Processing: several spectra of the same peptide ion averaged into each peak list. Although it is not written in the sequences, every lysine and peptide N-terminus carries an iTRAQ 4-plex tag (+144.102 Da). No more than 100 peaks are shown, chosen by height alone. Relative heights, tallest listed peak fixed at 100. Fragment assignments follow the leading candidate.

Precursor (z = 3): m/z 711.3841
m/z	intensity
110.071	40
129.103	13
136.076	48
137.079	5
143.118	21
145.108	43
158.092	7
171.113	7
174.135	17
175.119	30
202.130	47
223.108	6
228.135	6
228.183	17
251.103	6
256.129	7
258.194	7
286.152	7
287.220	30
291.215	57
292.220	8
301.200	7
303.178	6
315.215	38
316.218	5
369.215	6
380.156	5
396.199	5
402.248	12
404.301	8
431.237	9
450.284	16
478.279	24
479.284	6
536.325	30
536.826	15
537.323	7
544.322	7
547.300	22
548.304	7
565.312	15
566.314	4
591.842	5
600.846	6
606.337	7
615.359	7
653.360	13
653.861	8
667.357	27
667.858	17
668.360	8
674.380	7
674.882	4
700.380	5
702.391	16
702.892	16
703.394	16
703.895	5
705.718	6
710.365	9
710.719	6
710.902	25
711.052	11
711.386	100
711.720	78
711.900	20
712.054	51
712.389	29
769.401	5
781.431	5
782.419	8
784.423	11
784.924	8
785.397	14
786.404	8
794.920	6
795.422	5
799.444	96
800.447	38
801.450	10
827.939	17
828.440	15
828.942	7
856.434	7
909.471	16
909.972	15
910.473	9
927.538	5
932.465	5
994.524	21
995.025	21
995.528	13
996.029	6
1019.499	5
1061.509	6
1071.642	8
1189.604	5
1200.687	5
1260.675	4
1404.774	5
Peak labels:
* 175.119 = y1
* 303.178 = y2
* 431.237 = y3
* 544.322 = y4
* 615.359 = y5
* 702.391 = y6
* 799.444 = y7
* 1071.642 = y8
* 536.325 = y8(2+)
* 1200.687 = y9
* 600.846 = y9(2+)
* 674.380 = y10(2+)
* 1404.774 = y11
* 784.423 = y12(2+)
* 827.939 = y13(2+)
* 909.471 = y14(2+)
* 202.130 = b1
* 315.215 = b2
* 478.279 = b3
* 565.312 = b4
* 785.397 = b6
* 932.465 = b7
* 1061.509 = b8
* 667.357 = b9(2+)
* 794.920 = b12(2+)
* 158.092 = y1-17
* 286.152 = y2-17
* 781.431 = y7-18
* 782.419 = y7-17
* 591.842 = y9-18(2+)
* 547.300 = b4-18
* 174.135 = a1
* 287.220 = a2
* 450.284 = a3
* 537.323 = a4
* 711.386 = parent(3+)
* 223.108 = int YS-28
* 251.103 = int YS
* 256.129 = int PSA
* 369.215 = int PSAI
* 402.248 = int EK
* 606.337 = int GFEK
* 136.076 = imm. Y
* 145.108 = tag ion
* 137.079 = imm. Y 13C
* 316.218 = b2 13C
* 479.284 = b3 13C
* 536.826 = y8(2+) 13C
* 548.304 = b4-18 13C
* 566.314 = b4 13C
* 667.858 = b9(2+) 13C
* 668.360 = b9(2+) 13C2
* 674.882 = y10(2+) 13C
* 711.720 = parent(3+) 13C
* 712.054 = parent(3+) 13C2
* 712.389 = parent(3+) 13C3
* 784.924 = y12(2+) 13C
* 786.404 = b6 13C
* 795.422 = b12(2+) 13C
* 800.447 = y7 13C
* 801.450 = y7 13C2
* 828.440 = y13(2+) 13C
* 828.942 = y13(2+) 13C2
* 909.972 = y14(2+) 13C
* 910.473 = y14(2+) 13C2
Rank 1: GIYSYGFEKPSAIQQR
Assignment confidence: high
Molecular formula: C92[13C]6H150N24[15N]2O27; Monoisotopic mass: 2131.1306 Da; Share of listed intensity explained: 73%

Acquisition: The sample originates from Plasmodium falciparum. Acquired with HCD fragmentation.